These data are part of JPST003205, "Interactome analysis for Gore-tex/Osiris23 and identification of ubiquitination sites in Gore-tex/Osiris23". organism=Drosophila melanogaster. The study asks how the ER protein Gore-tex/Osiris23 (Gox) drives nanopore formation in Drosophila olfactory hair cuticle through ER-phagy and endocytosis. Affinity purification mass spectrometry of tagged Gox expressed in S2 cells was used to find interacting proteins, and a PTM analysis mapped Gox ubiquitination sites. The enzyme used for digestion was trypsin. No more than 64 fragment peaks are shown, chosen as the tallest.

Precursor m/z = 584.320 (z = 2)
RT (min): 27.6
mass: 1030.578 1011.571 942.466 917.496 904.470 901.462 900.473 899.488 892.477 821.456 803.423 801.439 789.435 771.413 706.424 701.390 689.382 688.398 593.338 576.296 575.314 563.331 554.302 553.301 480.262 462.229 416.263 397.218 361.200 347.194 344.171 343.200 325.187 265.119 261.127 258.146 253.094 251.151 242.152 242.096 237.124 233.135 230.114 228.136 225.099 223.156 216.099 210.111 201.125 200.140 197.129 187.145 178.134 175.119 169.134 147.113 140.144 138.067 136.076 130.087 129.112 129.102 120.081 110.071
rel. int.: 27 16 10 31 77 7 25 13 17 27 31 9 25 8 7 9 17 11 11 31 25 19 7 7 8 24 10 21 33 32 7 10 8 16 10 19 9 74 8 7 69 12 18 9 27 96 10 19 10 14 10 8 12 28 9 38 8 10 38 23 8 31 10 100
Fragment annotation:
110.071 → immonium H
223.156 → a2+
251.151 → b2+
147.113 → y1+
361.200 → b3-H2O+
347.194 → y3+
129.102 → y1-H2O+
917.496 → y8+
1030.578 → y9+
821.456 → b7+
575.314 → y5+
900.473 → y8-NH3+
789.435 → y7+
462.229 → y4+
130.087 → y1-NH3+
258.146 → y2-H2O+
230.114 → internal QT
892.477 → b8+
899.488 → y8-H2O+
688.398 → y6+
593.338 → b5+
343.200 → internal LQT
480.262 → b4+
325.187 → internal LQT-H2O
242.152 → internal LQ
771.413 → y7-H2O+
706.424 → b6+
Peptide candidates:
1. HLQTLLDAEK, probability 0.99
Monoisotopic mass: 1166.6295 Da; Bonds covered: 9 of 9; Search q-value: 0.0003; From protein: Carbonyl reductase, isoform A (Ppdh, Q7K0F7); Taxon: Drosophila melanogaster; Measured neutral mass: 1166.625 Da; Order not shown by the fragments: none